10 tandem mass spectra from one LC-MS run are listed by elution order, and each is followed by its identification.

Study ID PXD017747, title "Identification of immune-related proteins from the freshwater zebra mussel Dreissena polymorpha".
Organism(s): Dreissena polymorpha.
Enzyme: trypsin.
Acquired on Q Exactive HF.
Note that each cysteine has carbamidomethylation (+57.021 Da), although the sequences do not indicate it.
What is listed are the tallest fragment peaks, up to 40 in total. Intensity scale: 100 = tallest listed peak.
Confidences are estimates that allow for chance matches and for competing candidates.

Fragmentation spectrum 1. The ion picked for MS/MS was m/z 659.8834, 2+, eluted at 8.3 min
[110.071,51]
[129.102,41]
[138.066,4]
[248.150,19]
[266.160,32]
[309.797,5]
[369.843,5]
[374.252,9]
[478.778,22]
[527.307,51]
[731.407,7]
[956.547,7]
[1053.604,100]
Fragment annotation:
m/z 374.25: y3
m/z 731.41: y6
m/z 956.55: y8
m/z 478.78: y8++
m/z 1053.60: y9
m/z 527.31: y9++
m/z 266.16: b2
m/z 248.15: b2-H2O
m/z 110.07: imm(H)
Possible identities:
1. HKPPKLEDKAR (0.90)
Modified residues: none | Bonds covered: 4 of 10 | Protein match: F-actin cross-linking protein (DPMN_090261, A0A9D4KXE1) | Order taken from the database: H1-K2, P4-K5, L6-D8, K9-R11

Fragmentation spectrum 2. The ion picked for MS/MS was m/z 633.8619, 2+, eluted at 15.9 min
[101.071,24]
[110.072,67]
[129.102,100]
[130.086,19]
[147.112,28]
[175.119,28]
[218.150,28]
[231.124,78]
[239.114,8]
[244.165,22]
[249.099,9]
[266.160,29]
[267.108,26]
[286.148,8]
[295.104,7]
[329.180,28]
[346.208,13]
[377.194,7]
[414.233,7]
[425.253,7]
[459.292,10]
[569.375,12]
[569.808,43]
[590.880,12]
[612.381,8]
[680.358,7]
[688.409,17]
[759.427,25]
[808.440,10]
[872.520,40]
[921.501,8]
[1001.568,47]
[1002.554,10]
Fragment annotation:
m/z 147.11: y1
m/z 218.15: y2
m/z 346.21: y3
m/z 459.29: y4
m/z 688.41: y6
m/z 759.43: y7
m/z 872.52: y8
m/z 1001.57: y9
m/z 569.81: y10++
m/z 266.16: b2
m/z 808.44: b7
m/z 921.50: b8
m/z 129.10: y1-H2O
m/z 130.09: y1-NH3
m/z 329.18: y3-NH3
m/z 377.19: b3-H2O
m/z 239.11: HE-CO internal
m/z 249.10: HE-H2O internal
m/z 267.11: HE internal
m/z 414.23: LATQ internal
m/z 101.07: imm(Q)
m/z 110.07: imm(H)
Possible identities:
1. KHELATQIQAK (0.99)
Modified residues: none | Bonds covered: 9 of 10 | Protein match: Uncharacterized protein (DPMN_013757, A0A9D4S3Y4) | Order taken from the database: T6-Q7

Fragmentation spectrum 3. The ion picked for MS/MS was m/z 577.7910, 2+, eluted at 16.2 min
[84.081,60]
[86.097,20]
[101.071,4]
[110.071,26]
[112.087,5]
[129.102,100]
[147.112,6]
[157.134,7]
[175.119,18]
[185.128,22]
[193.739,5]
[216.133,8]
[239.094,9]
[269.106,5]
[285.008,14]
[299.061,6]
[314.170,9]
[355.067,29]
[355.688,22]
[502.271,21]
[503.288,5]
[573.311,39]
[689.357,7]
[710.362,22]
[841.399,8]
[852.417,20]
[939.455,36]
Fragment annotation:
m/z 175.12: y1
m/z 502.27: y4
m/z 573.31: y5
m/z 710.36: y6
m/z 355.69: y6++
m/z 841.40: y7
m/z 185.13: b2
m/z 314.17: b3
m/z 157.13: a2
m/z 269.11: MH internal
m/z 86.10: imm(L/I)
m/z 101.07: imm(Q)
m/z 110.07: imm(H)
m/z 112.09: imm(R-NH3)
Possible identities:
1. LAEMHAAQQR (0.99)
Modified residues: none | Bonds covered: 6 of 9 | Protein match: Phosducin domain-containing protein (DPMN_191013, A0A9D3Y3Y9) | Order taken from the database: L1-A2, A7-Q9

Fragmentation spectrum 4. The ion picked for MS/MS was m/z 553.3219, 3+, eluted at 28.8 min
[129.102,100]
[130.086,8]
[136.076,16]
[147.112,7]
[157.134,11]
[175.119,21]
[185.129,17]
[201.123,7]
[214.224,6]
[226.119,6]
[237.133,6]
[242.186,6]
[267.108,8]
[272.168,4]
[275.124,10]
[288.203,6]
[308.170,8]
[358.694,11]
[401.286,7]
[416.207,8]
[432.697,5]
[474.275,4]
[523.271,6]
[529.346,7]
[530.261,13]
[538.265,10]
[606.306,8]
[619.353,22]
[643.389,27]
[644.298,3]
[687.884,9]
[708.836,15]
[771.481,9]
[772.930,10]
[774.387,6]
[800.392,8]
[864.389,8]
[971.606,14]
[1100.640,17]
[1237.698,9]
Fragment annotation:
m/z 175.12: y1
m/z 288.20: y2
m/z 401.29: y3
m/z 529.35: y4
m/z 643.39: y5
m/z 771.48: y6
m/z 971.61: y8
m/z 1100.64: y9
m/z 1237.70: y10
m/z 619.35: y10++
m/z 687.88: y11++
m/z 772.93: y13++
m/z 185.13: b2
m/z 774.39: b7
m/z 157.13: a2
m/z 308.17: AVH internal
Possible identities:
1. IAVHHESLKNQLLR (0.99)
Modified residues: none | Bonds covered: 13 of 13 | Protein match: Uncharacterized protein (DPMN_013757, A0A9D4S3Y4) | Order taken from the database: none

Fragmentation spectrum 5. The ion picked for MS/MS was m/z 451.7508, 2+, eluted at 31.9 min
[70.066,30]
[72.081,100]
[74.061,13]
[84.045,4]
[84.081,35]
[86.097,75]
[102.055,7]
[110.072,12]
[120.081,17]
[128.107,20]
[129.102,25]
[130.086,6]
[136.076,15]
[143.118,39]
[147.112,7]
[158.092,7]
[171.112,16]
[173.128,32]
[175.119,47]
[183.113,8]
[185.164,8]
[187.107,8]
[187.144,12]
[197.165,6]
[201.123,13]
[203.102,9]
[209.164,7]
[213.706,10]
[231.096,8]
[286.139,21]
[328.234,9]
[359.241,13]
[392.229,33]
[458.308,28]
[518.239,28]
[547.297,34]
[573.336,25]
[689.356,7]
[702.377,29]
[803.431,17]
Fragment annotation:
m/z 175.12: y1
m/z 359.24: y3
m/z 458.31: y4
m/z 573.34: y5
m/z 702.38: y6
m/z 803.43: y7
m/z 201.12: b2
m/z 158.09: y1-NH3
m/z 183.11: b2-H2O
m/z 173.13: a2
m/z 143.12: VA-CO internal
m/z 171.11: VA internal
m/z 203.10: TE-CO internal
m/z 231.10: TE internal
m/z 286.14: DVA internal
m/z 72.08: imm(V)
m/z 74.06: imm(T)
m/z 84.05: imm(E-H2O)
m/z 86.10: imm(L/I)
m/z 102.06: imm(E)
Possible identities:
1. VTEDVALR (0.99)
Modified residues: none | Bonds covered: 6 of 7 | Protein match: Serine/threonine-protein phosphatase (DPMN_027203, A0A9D4LSF6) | Order taken from the database: A6-L7

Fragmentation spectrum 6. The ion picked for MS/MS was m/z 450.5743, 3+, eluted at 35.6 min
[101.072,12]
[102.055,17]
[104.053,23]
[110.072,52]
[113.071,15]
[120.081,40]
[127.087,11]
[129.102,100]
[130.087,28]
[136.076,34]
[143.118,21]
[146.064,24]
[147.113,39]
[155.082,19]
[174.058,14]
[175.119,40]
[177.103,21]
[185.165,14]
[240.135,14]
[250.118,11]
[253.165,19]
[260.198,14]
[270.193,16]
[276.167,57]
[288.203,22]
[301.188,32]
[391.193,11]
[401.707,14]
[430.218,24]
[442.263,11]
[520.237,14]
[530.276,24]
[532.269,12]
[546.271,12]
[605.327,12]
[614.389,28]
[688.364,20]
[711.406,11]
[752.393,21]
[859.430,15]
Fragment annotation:
m/z 175.12: y1
m/z 276.17: y2
m/z 391.19: y3
m/z 605.33: y5
m/z 752.39: y6
m/z 155.08: b2-H2O
m/z 102.06: imm(E)
m/z 120.08: imm(F)
Possible identities:
1. ATEPAKFTIDTR (0.90)
Modified residues: none | Bonds covered: 5 of 11 | Protein match: Uncharacterized protein (DPMN_118122, A0A9D4JN80) | Order taken from the database: A1-K6, T8-I9

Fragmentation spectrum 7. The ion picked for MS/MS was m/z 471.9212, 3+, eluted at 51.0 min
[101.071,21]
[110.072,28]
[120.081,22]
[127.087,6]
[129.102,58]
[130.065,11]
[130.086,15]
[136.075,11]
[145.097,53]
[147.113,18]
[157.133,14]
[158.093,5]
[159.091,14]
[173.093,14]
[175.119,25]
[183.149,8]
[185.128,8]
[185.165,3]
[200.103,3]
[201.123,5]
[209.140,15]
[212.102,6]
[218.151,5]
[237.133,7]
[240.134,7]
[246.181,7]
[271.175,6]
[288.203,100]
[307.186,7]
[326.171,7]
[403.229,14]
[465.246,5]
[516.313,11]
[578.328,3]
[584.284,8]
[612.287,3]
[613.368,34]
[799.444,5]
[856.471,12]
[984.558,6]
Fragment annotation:
m/z 175.12: y1
m/z 288.20: y2
m/z 403.23: y3
m/z 516.31: y4
m/z 613.37: y5
m/z 307.19: y5++
m/z 799.44: y6
m/z 856.47: y7
m/z 984.56: y8
m/z 173.09: b2
m/z 158.09: y1-NH3
m/z 271.18: y2-NH3
m/z 145.10: a2
m/z 200.10: AQ internal
m/z 326.17: PLD internal
m/z 101.07: imm(Q)
m/z 159.09: imm(W)
Possible identities:
1. TAQEKGWPLDIR (0.99)
Modified residues: none | Bonds covered: 9 of 11 | Order taken from the database: T1-A2, Q3-E4

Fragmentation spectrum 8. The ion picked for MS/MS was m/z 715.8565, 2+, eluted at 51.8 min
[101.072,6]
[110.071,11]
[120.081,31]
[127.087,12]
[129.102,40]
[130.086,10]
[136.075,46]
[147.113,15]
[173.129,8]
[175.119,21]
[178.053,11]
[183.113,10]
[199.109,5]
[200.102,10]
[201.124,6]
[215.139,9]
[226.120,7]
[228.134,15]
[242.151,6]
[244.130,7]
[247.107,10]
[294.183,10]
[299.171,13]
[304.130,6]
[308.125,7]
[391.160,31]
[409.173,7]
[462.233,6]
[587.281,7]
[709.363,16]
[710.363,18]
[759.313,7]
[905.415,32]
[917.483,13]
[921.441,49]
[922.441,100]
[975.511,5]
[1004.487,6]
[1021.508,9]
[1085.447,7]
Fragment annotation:
m/z 147.11: y1
m/z 905.42: y7
m/z 1004.49: y8
m/z 228.13: b3
m/z 299.17: b4
m/z 129.10: y1-H2O
m/z 130.09: y1-NH3
m/z 101.07: a2
m/z 242.15: AVA internal
m/z 759.31: PFDDFH internal
m/z 110.07: imm(H)
m/z 120.08: imm(F)
Possible identities:
1. GAVAQVPFDDFHK (0.90)
Modified residues: none | Bonds covered: 5 of 12 | Order taken from the database: G1-V3, P7-H12
Further peaks fit a co-eluting peptide: SGYTVPDSAAFASR [z=2] - y1 175.12, b3 308.13, b4 409.17, y7 709.36, y9 921.44

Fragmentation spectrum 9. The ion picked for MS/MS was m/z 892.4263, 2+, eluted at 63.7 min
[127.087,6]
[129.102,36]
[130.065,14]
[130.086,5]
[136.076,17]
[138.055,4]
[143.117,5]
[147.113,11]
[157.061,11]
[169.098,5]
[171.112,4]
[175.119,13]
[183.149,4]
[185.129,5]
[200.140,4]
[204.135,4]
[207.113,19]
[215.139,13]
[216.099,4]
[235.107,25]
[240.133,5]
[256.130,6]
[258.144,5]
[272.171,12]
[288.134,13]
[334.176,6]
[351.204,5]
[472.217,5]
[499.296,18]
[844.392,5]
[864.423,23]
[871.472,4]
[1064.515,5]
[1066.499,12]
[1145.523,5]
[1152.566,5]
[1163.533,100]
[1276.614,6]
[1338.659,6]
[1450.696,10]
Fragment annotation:
m/z 175.12: y1
m/z 272.17: y2
m/z 499.30: y4
m/z 864.42: y7
m/z 1163.53: y10
m/z 1276.61: y11
m/z 1450.70: y13
m/z 235.11: b2
m/z 334.18: b3
m/z 1145.52: y10-H2O
m/z 207.11: a2
m/z 136.08: imm(Y)
Possible identities:
1. SFVSSLPSDYSDVQPR (0.99)
Modified residues: none | Bonds covered: 8 of 15 | Order taken from the database: S1-F2, P7-D9, Y10-D12, V13-Q14

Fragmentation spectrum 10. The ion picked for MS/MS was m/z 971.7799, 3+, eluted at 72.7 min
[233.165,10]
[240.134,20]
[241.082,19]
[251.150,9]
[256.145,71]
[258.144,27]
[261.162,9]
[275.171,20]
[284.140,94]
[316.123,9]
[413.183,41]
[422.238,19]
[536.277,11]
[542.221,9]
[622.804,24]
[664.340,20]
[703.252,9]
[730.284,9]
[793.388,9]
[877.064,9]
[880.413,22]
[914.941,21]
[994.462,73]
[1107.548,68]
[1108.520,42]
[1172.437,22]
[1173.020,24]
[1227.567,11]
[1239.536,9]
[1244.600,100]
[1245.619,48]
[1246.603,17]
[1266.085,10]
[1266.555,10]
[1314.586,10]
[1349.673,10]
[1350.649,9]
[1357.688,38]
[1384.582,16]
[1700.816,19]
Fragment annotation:
m/z 275.17: y2
m/z 422.24: y3
m/z 536.28: y4
m/z 664.34: y5
m/z 793.39: y6
m/z 880.41: y7
m/z 994.46: y8
m/z 1107.55: y9
m/z 1244.60: y10
m/z 622.80: y10++
m/z 1357.69: y11
m/z 1700.82: y14
m/z 914.94: y16++
m/z 1108.52: y19++
m/z 1173.02: y20++
m/z 1266.09: y21++
m/z 1314.59: y22++
m/z 1227.57: y10-NH3
m/z 258.14: a3
m/z 251.15: IH internal
m/z 256.15: PW-CO internal
m/z 284.14: PW internal
m/z 413.18: PWE internal
m/z 542.22: PWEE internal
Possible identities:
1. GDLPWEEEEGAEDVIHINSEQNFQK (0.99)
Modified residues: none | Bonds covered: 16 of 24 | Protein match: Thioredoxin domain-containing protein (DPMN_031692, A0A9D4M3L0) | Order taken from the database: G1-L3, G10-A11, E12-V14, Q24-K25